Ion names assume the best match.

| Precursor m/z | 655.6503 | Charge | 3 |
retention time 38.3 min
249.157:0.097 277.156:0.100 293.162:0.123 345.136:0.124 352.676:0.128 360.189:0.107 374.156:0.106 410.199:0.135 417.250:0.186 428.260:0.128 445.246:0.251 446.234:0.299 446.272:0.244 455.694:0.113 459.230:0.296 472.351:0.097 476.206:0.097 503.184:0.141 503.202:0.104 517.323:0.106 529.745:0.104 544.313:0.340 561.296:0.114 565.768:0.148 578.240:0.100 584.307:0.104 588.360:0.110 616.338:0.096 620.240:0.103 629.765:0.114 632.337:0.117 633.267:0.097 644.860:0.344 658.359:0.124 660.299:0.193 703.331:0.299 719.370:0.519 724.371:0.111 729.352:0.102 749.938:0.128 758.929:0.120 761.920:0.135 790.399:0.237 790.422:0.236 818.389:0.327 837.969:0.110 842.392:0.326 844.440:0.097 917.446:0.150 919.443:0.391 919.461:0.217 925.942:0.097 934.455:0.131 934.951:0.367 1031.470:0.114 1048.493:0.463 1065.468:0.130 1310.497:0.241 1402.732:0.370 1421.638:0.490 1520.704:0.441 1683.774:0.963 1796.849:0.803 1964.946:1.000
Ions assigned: 277.16: int LY, 360.19: y7^2+, 417.25: a4, 428.26: y4-18, 445.25: b4, 446.27: y4, 544.31: b5, 561.30: y5, 565.77: y11-17^2+, 632.34: y6, 719.37: y7, 790.40: y8, 818.39: b7, 842.39: y15^2+, 917.45: b8, 919.44: y9, 925.94: y17-17^2+, 934.46: y17^2+, 1031.47: y10-17, 1048.49: y10, 1421.64: y13, 1520.70: y14, 1683.77: y15, 1796.85: y16, 1964.95: precursor
First choice: PALYVC[Carbamidomethyl]NVEEASADKGNK, secure, 99%
Modifications: carbamidomethylation on C6
Theoretical neutral mass: 1963.9309 Da
Error: -1.0 ppm
Cleavages seen: 13 of 17
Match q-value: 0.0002
Protein match: Ribosome-binding ATPase YchF (ychF, A0A0H3C709)
Residues: 203-220
Precursor neutral mass: 1963.929 Da
Peptide ends: one end was not made by the enzyme
Residues whose order the peaks leave open: C6-N7, K15-K18

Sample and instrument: This sample is of Caulobacter vibrioides NA1000 origin. Protease for the digest: trypsin. These spectra were measured on timsTOF Pro.